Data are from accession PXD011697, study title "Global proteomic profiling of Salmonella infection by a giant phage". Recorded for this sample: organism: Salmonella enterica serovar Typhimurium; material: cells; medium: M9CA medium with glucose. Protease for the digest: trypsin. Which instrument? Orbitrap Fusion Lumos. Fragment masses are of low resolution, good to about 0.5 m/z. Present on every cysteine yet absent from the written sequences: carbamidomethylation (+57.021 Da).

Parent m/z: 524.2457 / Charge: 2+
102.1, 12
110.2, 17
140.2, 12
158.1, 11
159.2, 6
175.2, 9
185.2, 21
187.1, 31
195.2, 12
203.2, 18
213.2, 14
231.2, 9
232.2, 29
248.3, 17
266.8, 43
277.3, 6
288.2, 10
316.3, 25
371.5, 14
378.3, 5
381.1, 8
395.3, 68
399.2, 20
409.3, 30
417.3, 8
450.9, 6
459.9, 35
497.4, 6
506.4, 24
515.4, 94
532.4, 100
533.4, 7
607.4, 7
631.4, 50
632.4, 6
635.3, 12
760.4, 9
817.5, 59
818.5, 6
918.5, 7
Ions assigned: 175.2: y(1), 232.2: y(2), 395.3: y(3), 532.4: y(4), 266.8: y(4)++, 631.4: y(5), 316.3: y(5)++, 760.4: y(6), 381.1: y(6)++, 817.5: y(7), 409.3: y(7)++, 918.5: y(8), 459.9: y(8)++, 231.2: b(2), 288.2: b(3), 417.3: b(4), 158.1: y(1)-NH3, 378.3: y(3)-NH3, 450.9: y(8)-H2O++, 213.2: b(2)-H2O, 399.2: b(4)-H2O, 635.3: b(6)-H2O, 102.1: a(1), 203.2: a(2), 515.4: parent-H2O++, 110.2: immonium H, 533.4: y(4) M+1, 632.4: y(5) M+1, 818.5: y(7) M+1
Ranking: {"ETGEVHYGR": "99%"}
Modified residues: none
Chemical formula: C44H66N14O16
Calculated monoisotopic mass: 1046.4781 Da
Precursor error: -1.2 ppm
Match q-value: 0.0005
Precursor neutral mass: 1046.477 Da